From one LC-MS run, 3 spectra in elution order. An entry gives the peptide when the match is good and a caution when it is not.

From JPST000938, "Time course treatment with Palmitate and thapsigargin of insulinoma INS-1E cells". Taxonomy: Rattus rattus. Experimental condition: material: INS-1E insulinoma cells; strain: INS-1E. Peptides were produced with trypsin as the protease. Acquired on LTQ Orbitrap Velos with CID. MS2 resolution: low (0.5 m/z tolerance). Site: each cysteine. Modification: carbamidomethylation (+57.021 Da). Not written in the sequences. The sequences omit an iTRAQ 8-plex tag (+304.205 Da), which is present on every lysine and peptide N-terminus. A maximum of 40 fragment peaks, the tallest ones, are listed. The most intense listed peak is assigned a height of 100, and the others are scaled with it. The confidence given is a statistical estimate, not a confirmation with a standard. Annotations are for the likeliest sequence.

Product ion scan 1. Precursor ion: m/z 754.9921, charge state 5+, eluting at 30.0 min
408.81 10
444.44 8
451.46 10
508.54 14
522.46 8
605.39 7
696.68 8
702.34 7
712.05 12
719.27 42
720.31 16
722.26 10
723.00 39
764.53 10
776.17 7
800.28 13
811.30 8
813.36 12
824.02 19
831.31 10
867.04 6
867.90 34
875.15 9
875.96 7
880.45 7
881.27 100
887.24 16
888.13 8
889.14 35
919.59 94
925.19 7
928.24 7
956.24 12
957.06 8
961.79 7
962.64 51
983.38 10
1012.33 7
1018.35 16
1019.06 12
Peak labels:
mz,ion
451.46,y1 +K
522.46,y2 +A
919.59,y7
712.05,y9++ +KA
776.17,y10++ +Q
983.38,y14++
800.28,y15+++ +K
824.02,y16+++ +A
881.27,y18+++ +GD
962.64,y20+++ +EN
1018.35,y22+++ +PA
605.39,b3 +DAN
719.27,b4 +N
444.44,b6++ +PA
702.34,b4-NH3
720.31,b4 isotope
Top hit: DANNPAENGDAKTDQAQKAD(-h2o)GAGDAK - unlikely; alternatively DANNPAENGDAKTDQAQKADGAGD(-h2o)AK - unlikely; alternatively DANNPAENGDAKT(-h2o)DQAQKADGAGDAK - unlikely
The peaks do not settle the modification site.

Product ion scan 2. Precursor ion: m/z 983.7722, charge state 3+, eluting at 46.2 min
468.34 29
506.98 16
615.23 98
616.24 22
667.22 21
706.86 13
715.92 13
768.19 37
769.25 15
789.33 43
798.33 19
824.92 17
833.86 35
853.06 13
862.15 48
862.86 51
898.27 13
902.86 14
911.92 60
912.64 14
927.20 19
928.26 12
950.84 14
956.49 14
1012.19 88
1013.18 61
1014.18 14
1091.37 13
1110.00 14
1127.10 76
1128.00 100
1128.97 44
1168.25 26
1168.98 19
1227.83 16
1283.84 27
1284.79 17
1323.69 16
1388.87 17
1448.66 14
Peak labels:
mz,ion
667.22,y6
768.19,y7 +T
506.98,y9++ +PF
1127.10,y10 +D
1168.25,y23++
468.34,b1 +Y
615.23,b2 +M(ox)
927.20,b6
798.33,b12++
833.86,b13++ +A
862.86,b14++ +G
911.92,b15++ +V
1227.83,b21++
898.27,y8-NH3
789.33,b12-H2O++
824.92,b13-H2O++
902.86,b15-H2O++
956.49,a7
1012.19,y19++ or y9
1091.37,b18++ or y21++
616.24,b2 isotope
928.26,b6 isotope
Top hit: YM(ox)PGSAGMDTTM(diox)AGVDPFTGNSAYR - unlikely; alternatively YMP(ox)GSAGM(diox)DTTMAGVDPFTGNSAYR - unlikely; alternatively YM(ox)PGSAGM(diox)DTTMAGVDPFTGNSAYR - unlikely
The peaks do not settle the modification site.

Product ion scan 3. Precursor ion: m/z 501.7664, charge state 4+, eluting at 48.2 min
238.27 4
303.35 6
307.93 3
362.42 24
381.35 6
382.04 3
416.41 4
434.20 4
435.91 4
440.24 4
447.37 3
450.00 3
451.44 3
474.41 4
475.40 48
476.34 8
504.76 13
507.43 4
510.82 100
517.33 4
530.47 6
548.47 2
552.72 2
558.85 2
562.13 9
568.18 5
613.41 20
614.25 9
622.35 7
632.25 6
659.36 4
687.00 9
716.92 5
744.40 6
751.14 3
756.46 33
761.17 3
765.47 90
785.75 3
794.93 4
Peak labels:
mz,ion
303.35,y2 +QR
416.41,y3 +I
517.33,y4 +T
716.92,y12++
765.47,y13++ +P
510.82,y13+++
362.42,b1 +G
475.40,b2 +I
622.35,b9++
794.93,b12++ +FD(-h2o)T
756.46,y13-H2O++
504.76,y13-H2O+++
613.41,b9-H2O++
687.00,b10-H2O++
447.37,a2
476.34,b2 isotope
Top hit: GIPDDRDGLFD(-h2o)TIQR - unlikely; alternatively GIPDDRD(-h2o)GLFDTIQR - unlikely; alternatively GIPDD(-h2o)RDGLFDTIQR - unlikely; alternatively GIPD(-h2o)DRDGLFDTIQR - unlikely
The peaks do not settle the modification site.